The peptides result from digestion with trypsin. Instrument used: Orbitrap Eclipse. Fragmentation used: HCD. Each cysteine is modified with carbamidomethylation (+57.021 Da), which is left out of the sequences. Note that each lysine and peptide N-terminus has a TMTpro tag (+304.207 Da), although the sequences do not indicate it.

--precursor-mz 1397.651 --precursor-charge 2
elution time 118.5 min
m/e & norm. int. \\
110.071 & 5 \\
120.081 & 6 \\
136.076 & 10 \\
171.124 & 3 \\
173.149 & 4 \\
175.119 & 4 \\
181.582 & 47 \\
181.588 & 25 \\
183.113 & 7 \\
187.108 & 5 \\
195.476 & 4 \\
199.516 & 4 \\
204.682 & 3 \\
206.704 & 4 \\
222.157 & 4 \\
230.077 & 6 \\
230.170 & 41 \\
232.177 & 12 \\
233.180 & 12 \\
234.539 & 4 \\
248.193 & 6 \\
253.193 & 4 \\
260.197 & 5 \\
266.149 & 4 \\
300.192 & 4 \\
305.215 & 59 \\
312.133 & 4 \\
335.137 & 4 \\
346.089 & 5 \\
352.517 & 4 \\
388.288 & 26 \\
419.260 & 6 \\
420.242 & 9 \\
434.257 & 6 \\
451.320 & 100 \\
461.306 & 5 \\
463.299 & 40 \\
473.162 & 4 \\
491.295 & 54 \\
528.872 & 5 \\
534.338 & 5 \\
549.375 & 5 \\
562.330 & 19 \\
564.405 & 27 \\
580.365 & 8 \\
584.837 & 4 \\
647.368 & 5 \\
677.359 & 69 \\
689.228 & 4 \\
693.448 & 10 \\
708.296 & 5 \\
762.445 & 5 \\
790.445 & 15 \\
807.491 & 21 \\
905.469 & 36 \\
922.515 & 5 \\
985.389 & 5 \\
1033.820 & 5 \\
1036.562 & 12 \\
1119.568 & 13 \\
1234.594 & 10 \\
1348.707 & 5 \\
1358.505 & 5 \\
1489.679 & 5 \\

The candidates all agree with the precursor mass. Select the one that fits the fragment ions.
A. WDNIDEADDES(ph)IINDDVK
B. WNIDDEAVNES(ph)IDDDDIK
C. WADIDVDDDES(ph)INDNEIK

Option C. Compare the matched b and y ions: 2 for A, 3 for B and 13 for C.

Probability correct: 99%
Explained peaks: 451.320 is y1 | 677.359 is b3 | 305.215 is tag ion | 491.295 is b1 | 463.299 is a1 | 905.469 is b5 | 564.405 is y2 | 807.491 is y4 | 562.330 is b2 | 790.445 is b4 | 1119.568 is b7 | 1036.562 is y6 | 693.448 is y3 | 1234.594 is b8 | 230.077 is internal ND | 762.445 is a4 | 346.089 is internal DDD | 922.515 is y5 | 534.338 is a2 | 473.162 is internal NDNE